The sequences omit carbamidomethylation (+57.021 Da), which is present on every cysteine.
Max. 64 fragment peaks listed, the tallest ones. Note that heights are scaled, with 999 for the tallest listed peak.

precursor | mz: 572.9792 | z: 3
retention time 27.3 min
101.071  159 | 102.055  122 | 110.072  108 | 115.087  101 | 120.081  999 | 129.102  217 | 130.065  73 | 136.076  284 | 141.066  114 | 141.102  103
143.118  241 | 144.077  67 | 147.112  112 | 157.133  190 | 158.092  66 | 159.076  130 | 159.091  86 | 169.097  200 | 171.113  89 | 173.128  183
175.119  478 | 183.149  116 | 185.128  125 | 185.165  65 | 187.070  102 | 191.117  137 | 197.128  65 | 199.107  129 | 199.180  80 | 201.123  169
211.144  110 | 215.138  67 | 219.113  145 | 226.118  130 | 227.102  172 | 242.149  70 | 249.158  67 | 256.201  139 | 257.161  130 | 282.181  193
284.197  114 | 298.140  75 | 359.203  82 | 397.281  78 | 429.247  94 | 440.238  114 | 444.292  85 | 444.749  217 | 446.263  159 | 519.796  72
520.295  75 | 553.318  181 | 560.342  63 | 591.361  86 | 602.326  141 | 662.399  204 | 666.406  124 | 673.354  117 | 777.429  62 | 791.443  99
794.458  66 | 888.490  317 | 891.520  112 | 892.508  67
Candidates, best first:
1. GESLESLIPEAFAVVR, probability 90%
Calculated monoisotopic mass: 1715.9094 Da
Precursor mass error: +3.7 ppm
Bond coverage: 7 of 15
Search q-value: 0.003
Stretches of unproven order: G1-E2, S3-I8, A13-V15
Fragment matches: imm. E (102.055), imm. F (120.081), y1-NH3 (158.092), a2 (159.076), y1 (175.119), b2 (187.070), y2-NH3 (257.161), PEA internal (298.140), y4 (444.292), y8++ (444.749), y5 (591.361), y6 (662.399), y7 (791.443), y8 (888.490)

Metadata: Digestion enzyme: trypsin. Instrument: Q Exactive HF, HCD.